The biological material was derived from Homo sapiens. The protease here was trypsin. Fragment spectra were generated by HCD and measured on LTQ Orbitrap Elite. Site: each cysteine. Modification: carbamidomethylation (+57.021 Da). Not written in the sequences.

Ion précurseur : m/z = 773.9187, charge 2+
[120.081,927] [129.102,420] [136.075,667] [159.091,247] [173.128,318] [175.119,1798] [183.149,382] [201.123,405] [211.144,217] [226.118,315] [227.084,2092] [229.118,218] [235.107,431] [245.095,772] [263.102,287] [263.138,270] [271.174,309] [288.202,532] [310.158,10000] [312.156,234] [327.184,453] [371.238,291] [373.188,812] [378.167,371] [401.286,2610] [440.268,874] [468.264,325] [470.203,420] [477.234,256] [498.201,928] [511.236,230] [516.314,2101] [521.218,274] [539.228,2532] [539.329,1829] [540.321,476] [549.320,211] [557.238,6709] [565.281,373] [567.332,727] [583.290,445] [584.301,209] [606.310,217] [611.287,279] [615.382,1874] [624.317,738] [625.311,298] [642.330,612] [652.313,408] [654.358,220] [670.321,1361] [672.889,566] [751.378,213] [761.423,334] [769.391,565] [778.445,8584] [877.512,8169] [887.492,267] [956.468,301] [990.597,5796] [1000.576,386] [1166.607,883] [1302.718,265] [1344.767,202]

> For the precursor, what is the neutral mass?
1545.823 Da [(m/z − 1.00728) × 2].

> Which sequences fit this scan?
1. SDK[Biotin]LVYVDLLR - 90%

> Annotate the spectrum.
{"778.45": "y6", "877.51": "y7", "557.24": "b3", "990.60": "y8", "401.29": "y3", "539.23": "b3-H2O", "516.31": "y4", "615.38": "y5", "175.12": "y1", "670.32": "b4", "440.27": "internal K[Biotin]L-CO", "567.33": "internal K[Biotin]LV", "136.08": "immonium Y", "642.33": "a4", "672.89": "y9++", "769.39": "b5", "288.20": "y2", "583.29": "internal DK[Biotin]L", "470.20": "internal DK[Biotin]", "652.31": "b4-H2O", "201.12": "internal DL-CO", "378.17": "internal YVD", "761.42": "y6-NH3", "468.26": "internal K[Biotin]L", "271.17": "y2-NH3", "263.14": "internal VY", "477.23": "internal VYVD", "229.12": "internal DL", "751.38": "b5-H2O", "1344.77": "y9"}

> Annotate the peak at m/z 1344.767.
m/z 1344.767 is labelled y9, which refers to the last 9 residues (KLVYVDLLR), charge 1+.

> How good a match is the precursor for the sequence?
Expected m/z 773.9185; deviation +0.2 ppm.

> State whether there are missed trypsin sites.
None were missed.

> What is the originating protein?
BCL-6 corepressor (BCOR, Q6W2J9), residues 800 to 810.